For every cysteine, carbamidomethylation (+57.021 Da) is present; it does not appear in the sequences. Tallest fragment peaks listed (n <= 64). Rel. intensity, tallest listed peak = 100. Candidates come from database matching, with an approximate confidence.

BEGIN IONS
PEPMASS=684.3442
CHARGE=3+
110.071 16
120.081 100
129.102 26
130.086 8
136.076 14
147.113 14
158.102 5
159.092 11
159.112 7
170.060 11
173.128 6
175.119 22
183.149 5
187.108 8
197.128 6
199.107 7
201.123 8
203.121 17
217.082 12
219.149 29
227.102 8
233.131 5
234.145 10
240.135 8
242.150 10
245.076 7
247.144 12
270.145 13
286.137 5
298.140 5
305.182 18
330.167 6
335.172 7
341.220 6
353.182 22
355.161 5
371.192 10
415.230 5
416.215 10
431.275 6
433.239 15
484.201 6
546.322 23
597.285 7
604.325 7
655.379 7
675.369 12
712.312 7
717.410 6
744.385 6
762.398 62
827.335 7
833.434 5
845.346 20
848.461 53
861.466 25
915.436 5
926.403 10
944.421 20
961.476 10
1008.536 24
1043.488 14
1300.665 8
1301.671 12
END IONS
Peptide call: EKDEIDDVVFVSEIQASK - 0.99
Elemental formula: C89H143N21O34; Theoretical neutral mass: 2050.0106 Da; Backbone bonds with an ion: 11 of 17; Observed mass: 2050.011 Da; Order not fixed by the main ion series: E1-D7
Labelled peaks:
| m/z | ion |
|---|---|
| 120.08 | immonium F |
| 129.10 | y1-H2O+ |
| 130.09 | y1-NH3+ |
| 147.11 | y1+ |
| 159.11 | VS-CO internal |
| 187.11 | VS internal |
| 217.08 | SE internal |
| 219.15 | VF-CO internal |
| 234.15 | y2+ |
| 240.14 | b2-H2O+ |
| 242.15 | IQ internal |
| 245.08 | DE internal |
| 247.14 | VF internal |
| 305.18 | y3+ |
| 330.17 | SEI internal |
| 353.18 | EIQ-H2O internal |
| 355.16 | b3-H2O+ |
| 371.19 | EIQ internal |
| 415.23 | y4-H2O+ |
| 416.22 | y4-NH3+ |
| 433.24 | y4+ |
| 484.20 | b4-H2O+ |
| 546.32 | y5+ |
| 597.29 | b5-H2O+ |
| 675.37 | y6+ |
| 712.31 | b6-H2O+ |
| 744.39 | y7-H2O+ |
| 762.40 | y7+ |
| 827.34 | b7-H2O+ |
| 845.35 | b7+ |
| 861.47 | y8+ |
| 926.40 | b8-H2O+ |
| 944.42 | b8+ |
| 1008.54 | y9+ |
| 1043.49 | b9+ |

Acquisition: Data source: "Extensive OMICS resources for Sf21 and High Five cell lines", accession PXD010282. Species listed for the study: Spodoptera frugiperda and Trichoplusia ni. Recorded for this sample: strain: Sf21; material: cells; extract: tryptic peptides, high pH reversed-phase prefractionated; method: MaxQuant Andromeda peak list, HCD FTMS. Proteolysis was carried out with trypsin. Processing: isotope clusters collapsed and converted to charge 1; other peaks left as measured.